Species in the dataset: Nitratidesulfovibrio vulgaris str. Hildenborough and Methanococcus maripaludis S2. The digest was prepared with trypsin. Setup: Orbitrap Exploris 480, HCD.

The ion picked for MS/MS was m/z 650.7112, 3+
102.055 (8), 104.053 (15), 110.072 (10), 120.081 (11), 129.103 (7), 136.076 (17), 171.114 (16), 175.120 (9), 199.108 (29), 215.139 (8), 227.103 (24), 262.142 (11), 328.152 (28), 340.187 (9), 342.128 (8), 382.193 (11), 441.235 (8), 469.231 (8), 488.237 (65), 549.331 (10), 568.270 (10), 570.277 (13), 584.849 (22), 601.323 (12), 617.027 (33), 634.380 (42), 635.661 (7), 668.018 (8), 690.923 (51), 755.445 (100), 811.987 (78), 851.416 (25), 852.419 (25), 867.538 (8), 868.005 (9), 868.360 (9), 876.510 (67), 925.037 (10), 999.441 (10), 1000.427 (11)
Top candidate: TPEIEIVAPIRDLNLTR, near certain, 99%
PTMs: none; Matched intensity: 66%; Bond coverage: 9 of 16; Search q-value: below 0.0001; Source protein: Argininosuccinate synthase (argG, P61527); Order not shown by the fragments: P9-T16
Peak labels: 175.12 = y1; 549.33 = y9^2; 584.85 = y10^2; 634.38 = y11^2; 690.92 = y12^2; 755.45 = y13^2; 811.99 = y14^2; 876.51 = y15^2; 925.04 = y16^2; 617.03 = y16^3; 199.11 = b2; 328.15 = b3; 441.24 = b4; 570.28 = b5; 171.11 = a2; 215.14 = int LT; 227.10 = int PE; 340.19 = int PEI; 469.23 = int PEIE; 102.06 = immonium E
Probable second peptide in the scan: MLHWPDSMVSYIPEDK, charge 3, m/z 649.97; its peaks: 262.14 = y2; 382.19 = b3; 488.24 = y4; 568.27 = b4; 601.32 = y5; 851.42 = y7